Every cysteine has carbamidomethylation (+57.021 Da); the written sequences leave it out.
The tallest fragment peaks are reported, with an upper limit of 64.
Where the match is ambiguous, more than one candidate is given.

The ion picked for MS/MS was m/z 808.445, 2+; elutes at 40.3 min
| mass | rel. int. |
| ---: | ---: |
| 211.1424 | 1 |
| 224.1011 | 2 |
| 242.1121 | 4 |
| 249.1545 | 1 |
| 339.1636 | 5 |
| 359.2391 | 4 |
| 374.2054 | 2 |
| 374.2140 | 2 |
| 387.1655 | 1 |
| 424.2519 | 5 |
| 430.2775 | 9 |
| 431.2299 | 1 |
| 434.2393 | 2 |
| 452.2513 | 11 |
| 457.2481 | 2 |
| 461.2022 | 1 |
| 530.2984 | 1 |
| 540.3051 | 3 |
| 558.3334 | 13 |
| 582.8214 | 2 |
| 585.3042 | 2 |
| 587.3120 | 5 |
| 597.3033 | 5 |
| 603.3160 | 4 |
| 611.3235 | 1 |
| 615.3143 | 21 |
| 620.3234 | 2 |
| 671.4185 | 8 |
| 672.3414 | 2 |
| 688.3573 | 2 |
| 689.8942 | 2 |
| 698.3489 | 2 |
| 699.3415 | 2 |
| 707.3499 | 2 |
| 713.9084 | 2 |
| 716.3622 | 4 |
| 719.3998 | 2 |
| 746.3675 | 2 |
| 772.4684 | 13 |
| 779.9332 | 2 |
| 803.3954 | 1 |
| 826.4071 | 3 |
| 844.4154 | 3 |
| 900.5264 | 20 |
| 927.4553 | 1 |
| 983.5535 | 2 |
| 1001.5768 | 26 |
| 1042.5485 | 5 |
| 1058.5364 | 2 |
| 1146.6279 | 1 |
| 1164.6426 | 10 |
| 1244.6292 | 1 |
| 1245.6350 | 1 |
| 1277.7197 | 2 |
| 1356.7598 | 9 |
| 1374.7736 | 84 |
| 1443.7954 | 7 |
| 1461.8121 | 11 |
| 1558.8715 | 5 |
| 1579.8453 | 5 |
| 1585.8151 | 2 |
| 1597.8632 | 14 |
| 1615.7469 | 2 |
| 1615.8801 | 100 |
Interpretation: GPSPLYTQTLQALAR
Confidence in the match: 99%
Chemical formula: C72H118N20O22; Calculated monoisotopic mass: 1614.8730 Da; Cleavages seen: 12 of 14; Protein: UvrABC system protein A (uvrA, A0A0H3CB72); Position in protein: 321-335; Residues whose order the peaks leave open: L13-R15
Assignments: 211.1424: int(PL), 224.1011: b3-H2O, 242.1121: b3, 339.1636: b4, 359.2391: y3, 374.2054: int(PLY), 430.2775: y4, 434.2393: b5-H2O, 452.2513: b5, 558.3334: y5, 582.8214: y10²⁺, 597.3033: b6-H2O, 603.3160: int(PLYTQ), 615.3143: b6, 671.4185: y6, 698.3489: b7-H2O, 716.3622: b7, 772.4684: y7, 779.9332: y14²⁺, 826.4071: b8-H2O, 844.4154: b8, 900.5264: y8, 927.4553: b9-H2O, 983.5535: y9-H2O, 1001.5768: y9, 1058.5364: b10, 1146.6279: y10-H2O, 1164.6426: y10, 1277.7197: y11, 1356.7598: y12-H2O, 1374.7736: y12, 1443.7954: y13-H2O, 1461.8121: y13, 1558.8715: y14, 1615.8801: precursor

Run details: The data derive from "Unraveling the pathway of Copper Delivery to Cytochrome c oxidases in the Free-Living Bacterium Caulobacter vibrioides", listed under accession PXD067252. Sample from Caulobacter vibrioides NA1000. The sample: strain: NA1000; material: whole cells. Digestion protease: trypsin. The instrument used was timsTOF Pro.